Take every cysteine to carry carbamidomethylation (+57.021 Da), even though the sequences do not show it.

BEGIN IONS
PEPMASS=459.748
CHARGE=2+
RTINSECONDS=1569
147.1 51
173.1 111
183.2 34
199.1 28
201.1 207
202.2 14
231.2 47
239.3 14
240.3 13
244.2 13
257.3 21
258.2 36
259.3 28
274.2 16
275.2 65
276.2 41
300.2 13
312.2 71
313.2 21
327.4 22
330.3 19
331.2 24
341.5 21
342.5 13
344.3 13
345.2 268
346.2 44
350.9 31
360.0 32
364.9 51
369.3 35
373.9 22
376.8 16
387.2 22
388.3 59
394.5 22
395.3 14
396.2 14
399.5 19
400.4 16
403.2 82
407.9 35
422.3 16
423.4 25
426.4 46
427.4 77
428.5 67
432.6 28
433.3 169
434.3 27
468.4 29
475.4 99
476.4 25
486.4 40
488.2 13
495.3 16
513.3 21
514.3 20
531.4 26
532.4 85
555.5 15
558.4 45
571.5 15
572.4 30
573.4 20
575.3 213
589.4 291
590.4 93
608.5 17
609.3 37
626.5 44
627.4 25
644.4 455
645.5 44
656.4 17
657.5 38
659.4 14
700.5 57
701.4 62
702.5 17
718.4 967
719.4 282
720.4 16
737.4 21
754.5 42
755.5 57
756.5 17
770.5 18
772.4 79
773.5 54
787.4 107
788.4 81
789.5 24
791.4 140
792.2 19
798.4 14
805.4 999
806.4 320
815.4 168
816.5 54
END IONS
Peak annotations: {"y1": 147.1, "a2": 173.1, "b2-H2O": 183.2, "b2": 201.1, "y2-NH3": 258.2, "y2": 275.2, "b3-H2O": 312.2, "y3": 388.3, "y7++": 403.2, "y4": 475.4, "y4 M+1": 476.4, "b5-H2O": 513.3, "b5": 531.4, "y5": 589.4, "y5 M+1": 590.4, "b6-H2O": 626.5, "b6": 644.4, "b6 M+1": 645.5, "y6-H2O": 700.5, "y6-NH3": 701.4, "y6-NH3 M+1": 702.5, "y6": 718.4, "y6 M+1": 719.4, "b7": 772.4, "y7-H2O": 787.4, "y7": 805.4, "y7 M+1": 806.4}
Sequence: ISENSIQK
Confidence: confident, 99%
Mods: none
Calculated monoisotopic mass: 917.4818 Da
From protein: DNA-directed RNA polymerase subunit beta' (rpoC, Q5ZZS2)
Location: 12-19
Organism: Mesomycoplasma hyopneumoniae
Neutral mass: 917.481 Da

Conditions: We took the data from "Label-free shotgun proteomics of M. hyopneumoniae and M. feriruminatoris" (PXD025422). Species in the dataset: Mesomycoplasma hyopneumoniae 232 and Mycoplasma feriruminatoris. Recorded for this sample: strain: 232; material: cells; medium: Hayflick medium without glucose with 0.5% sodium pyruvate; time: 48 h growth. Digestion of the proteins employed trypsin. Spectra were recorded on LTQ Orbitrap Velos using CID fragmentation. Fragment masses are of low resolution, good to about 0.5 m/z.